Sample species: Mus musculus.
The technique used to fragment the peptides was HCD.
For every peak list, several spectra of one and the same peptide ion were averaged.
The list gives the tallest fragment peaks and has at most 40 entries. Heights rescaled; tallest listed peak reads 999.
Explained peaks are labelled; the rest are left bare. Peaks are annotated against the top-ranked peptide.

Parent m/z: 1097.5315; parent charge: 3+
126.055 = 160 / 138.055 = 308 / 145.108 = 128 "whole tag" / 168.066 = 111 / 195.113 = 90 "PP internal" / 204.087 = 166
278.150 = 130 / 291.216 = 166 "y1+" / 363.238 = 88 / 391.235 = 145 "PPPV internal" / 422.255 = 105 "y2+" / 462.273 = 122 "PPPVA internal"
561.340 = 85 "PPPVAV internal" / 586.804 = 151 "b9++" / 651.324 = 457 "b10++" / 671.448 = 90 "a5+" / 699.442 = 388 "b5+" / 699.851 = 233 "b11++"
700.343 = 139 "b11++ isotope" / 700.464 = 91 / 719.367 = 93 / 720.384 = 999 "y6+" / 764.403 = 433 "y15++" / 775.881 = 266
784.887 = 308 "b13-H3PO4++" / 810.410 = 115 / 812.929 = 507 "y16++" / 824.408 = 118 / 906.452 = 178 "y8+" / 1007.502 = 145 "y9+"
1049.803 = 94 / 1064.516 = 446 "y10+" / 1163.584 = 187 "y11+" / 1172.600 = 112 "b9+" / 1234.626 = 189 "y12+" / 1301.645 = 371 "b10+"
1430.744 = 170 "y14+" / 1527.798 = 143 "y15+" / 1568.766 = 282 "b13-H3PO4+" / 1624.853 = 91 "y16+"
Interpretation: [+144.1021]-AGGPK[+144.1021]PC[+57.0215]SEEPST[+79.9663]PPPVAVGTGEPGGSMK[+144.1021], probability 0.55; or [+144.1021]-AGGPK[+144.1021]PC[+57.0215]SEEPS[+79.9663]TPPPVAVGTGEPGGSMK[+144.1021], probability 0.45
Species: Mus musculus